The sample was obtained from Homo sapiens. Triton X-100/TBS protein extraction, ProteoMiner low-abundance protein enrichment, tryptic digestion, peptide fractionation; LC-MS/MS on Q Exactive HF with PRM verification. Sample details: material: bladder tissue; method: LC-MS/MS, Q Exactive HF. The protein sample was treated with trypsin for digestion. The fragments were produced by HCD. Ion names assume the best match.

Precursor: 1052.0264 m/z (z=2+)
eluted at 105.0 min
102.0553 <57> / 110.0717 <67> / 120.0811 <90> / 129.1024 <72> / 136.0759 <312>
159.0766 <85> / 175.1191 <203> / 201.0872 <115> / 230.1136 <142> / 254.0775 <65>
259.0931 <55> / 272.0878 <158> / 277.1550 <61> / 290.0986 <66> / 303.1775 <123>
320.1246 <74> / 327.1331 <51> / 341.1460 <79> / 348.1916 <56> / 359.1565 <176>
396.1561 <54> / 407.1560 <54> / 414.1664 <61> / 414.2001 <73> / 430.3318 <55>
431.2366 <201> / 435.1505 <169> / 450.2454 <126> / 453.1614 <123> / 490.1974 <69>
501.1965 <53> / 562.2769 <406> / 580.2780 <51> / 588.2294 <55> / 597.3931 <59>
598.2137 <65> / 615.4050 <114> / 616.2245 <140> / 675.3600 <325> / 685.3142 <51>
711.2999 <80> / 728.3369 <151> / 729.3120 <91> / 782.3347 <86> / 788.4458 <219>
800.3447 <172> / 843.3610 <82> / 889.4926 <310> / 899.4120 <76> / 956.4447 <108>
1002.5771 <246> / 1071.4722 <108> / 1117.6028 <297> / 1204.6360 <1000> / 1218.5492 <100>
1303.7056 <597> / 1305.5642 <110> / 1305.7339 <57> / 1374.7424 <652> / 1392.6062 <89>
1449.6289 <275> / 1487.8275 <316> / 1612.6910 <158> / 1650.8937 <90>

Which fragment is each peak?
y1+	175.1191
y2+	303.1775
y3+	431.2366
y4+	562.2769
y5+	675.3600
y6+	788.4458
y7+	889.4926
y8+	1002.5771
y9+	1117.6028
y10+	1204.6360
y11+	1303.7056
y12+	1374.7424
y13+	1487.8275
y14+	1650.8937
b3+	290.0986
b4+	453.1614
b5+	616.2245
b6+	729.3120
b7+	800.3447
b8+	899.4120
b3-H2O+	272.0878
b4-H2O+	435.1505
b5-H2O+	598.2137
b6-H2O+	711.2999
b7-H2O+	782.3347
a5+	588.2294
YL internal	277.1550
YY internal	327.1331
YLA internal	348.1916
SYY-H2O internal	396.1561
SYY internal	414.1664
SSYY internal	501.1965
Y immonium	136.0759

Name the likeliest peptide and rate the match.
DSSYYLAVSDLTLLMQQR (confident)

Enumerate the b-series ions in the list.
b3, b4, b5, b6, b7 and b8.

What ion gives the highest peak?
m/z 1204.6360 is labelled y10+, which refers to the last 10 residues (SDLTLLMQQR), charge 1+.

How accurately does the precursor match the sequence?
Theory gives m/z 1052.0250; the error is then +1.4 ppm.